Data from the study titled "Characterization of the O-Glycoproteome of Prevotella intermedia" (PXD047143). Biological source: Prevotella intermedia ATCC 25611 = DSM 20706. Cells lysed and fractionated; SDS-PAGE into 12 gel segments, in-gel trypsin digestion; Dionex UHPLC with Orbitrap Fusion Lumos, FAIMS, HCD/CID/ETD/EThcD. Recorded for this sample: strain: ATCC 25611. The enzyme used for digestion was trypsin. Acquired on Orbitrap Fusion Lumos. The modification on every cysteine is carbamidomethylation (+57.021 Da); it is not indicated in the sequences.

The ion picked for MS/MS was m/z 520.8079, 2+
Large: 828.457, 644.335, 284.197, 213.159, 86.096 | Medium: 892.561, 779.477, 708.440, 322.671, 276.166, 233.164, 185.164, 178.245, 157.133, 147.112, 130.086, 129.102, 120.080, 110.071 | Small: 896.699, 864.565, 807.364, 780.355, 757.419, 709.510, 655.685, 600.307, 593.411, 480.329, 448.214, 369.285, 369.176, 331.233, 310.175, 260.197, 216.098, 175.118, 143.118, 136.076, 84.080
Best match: LVAIPVGDTR (confidence 99%)
Mods: none; Formula: C46H81N13O14; Bond coverage: 6 of 9; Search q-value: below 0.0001; Protein match: Integrase (PIOMA14_I_1435, A0A0S3UKL1); Protein positions: 235-244; Taxon: Prevotella intermedia; Residues whose order the peaks leave open: L1-V2, P5-V6, G7-D8
Labelled peaks: 644.335 [y(6)+], 284.197 [b(3)+], 828.457 [y(8)+], 213.159 [b(2)+], 86.096 [Imm-L/I], 185.164 [a(2)+], 276.166 [y(2)+], 322.671 [y(6)++], 175.118 [y(1)+], 757.419 [y(7)+], 369.176 [internal PVGD], 448.214 [y(4)+]